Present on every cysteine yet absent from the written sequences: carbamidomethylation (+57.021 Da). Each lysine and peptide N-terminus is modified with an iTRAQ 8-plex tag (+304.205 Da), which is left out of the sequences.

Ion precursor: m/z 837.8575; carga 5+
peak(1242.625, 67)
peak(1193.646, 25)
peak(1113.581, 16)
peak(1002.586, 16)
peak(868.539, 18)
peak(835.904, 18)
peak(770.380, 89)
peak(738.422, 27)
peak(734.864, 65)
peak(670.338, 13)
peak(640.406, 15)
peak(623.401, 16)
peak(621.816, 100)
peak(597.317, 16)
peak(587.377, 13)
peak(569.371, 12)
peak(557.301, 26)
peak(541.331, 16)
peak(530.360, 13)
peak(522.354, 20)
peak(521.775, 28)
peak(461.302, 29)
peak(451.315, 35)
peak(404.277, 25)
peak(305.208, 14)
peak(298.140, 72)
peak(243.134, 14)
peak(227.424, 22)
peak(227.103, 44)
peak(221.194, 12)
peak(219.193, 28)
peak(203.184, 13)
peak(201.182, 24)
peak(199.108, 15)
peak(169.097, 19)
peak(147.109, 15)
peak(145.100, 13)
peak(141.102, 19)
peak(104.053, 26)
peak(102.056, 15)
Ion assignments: 451.315 -> y1; 522.354 -> y2; 623.401 -> y3; 738.422 -> y4; 1193.646 -> y9; 597.317 -> y9^2; 1002.586 -> y14^2; 404.277 -> b1; 541.331 -> b2; 640.406 -> b3; 521.775 -> b7^2; 1113.581 -> b8; 557.301 -> b8^2; 1242.625 -> b9; 621.816 -> b9^2; 670.338 -> b10^2; 734.864 -> b11^2; 770.380 -> b12^2; 835.904 -> b13^2; 141.102 -> PA-28 internal; 169.097 -> PA internal; 199.108 -> EP-28 internal; 227.103 -> EP internal; 243.134 -> LE internal; 298.140 -> AEP internal; 530.360 -> PK internal; 587.377 -> GPK internal; 102.056 -> immonium E; 104.053 -> immonium M
Putative IDs:
#1 VHVSEEGAEPEAMLEVLGPKPALPAGTEDTAK (0.99)
Formula: C163[13C]21H302N45[15N]3O59S | Calculated monoisotopic mass: 4184.2443 Da | Explained intensity: 82% | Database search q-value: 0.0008 | Measured neutral mass: 4184.251 Da | Residues whose order the peaks leave open: S4-G7, L14-G18, P19-L23, P24-E28

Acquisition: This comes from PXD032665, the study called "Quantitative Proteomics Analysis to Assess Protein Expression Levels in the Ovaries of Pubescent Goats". organism=Capra hircus. Sample details: strain: Anhui white goat; material: ovary; itraq mix: prepubertal and pubertal ovaries. Proteins were cut into peptides with trypsin. Instrument: Q Exactive HF.